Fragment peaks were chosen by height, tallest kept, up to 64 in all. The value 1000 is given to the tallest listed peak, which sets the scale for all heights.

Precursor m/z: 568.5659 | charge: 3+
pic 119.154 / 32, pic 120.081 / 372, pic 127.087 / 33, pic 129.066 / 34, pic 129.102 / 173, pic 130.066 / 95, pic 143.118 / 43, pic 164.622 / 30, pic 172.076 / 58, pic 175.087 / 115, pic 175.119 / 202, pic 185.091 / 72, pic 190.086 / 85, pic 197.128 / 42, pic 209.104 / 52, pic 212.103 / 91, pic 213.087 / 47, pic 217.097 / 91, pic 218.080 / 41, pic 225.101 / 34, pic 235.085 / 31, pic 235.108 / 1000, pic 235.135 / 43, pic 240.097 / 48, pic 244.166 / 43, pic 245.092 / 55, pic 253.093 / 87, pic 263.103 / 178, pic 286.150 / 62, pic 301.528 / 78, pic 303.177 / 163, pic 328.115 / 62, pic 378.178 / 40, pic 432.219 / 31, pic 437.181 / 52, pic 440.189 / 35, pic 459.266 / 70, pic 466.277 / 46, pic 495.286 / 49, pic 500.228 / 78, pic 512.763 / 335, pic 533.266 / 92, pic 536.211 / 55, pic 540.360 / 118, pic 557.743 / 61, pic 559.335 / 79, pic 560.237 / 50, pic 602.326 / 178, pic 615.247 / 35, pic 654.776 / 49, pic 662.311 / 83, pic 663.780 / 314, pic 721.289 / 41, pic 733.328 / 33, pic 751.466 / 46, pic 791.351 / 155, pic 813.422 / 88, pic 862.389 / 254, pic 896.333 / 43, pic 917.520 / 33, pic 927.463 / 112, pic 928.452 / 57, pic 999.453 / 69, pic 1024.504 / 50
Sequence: DFDPDDHAEETEQR (confidence 99%)
Formula: C69H98N20O31; Calculated monoisotopic mass: 1702.6707 Da; Backbone bonds with an ion: 12 of 13; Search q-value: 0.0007; Observed mass: 1702.676 Da; Specificity: one end was not made by the enzyme
Matched peaks:
120.081  immonium F
175.119  y(1)
185.091  internal DP-CO
209.104  internal HA
213.087  internal DP
235.108  a(2)
245.092  b(2)-H2O
253.093  internal DH
263.103  b(2)
286.150  y(2)-NH3
303.177  y(2)
328.115  internal DPD
432.219  y(3)
500.228  y(8)^2+
533.266  y(4)
536.211  internal PDDHA
557.743  y(9)^2+
615.247  y(10)^2+
654.776  y(11)-H2O^2+
662.311  y(5)
663.780  y(11)^2+
721.289  y(12)^2+
791.351  y(6)
862.389  y(7)
999.453  y(8)

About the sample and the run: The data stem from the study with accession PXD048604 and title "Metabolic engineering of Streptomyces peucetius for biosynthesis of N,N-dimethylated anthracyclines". Sample: Streptomyces peucetius subsp. caesius. Enzymatic digestion was performed using trypsin. Note that the data were acquired on Q Exactive HF with HCD fragmentation.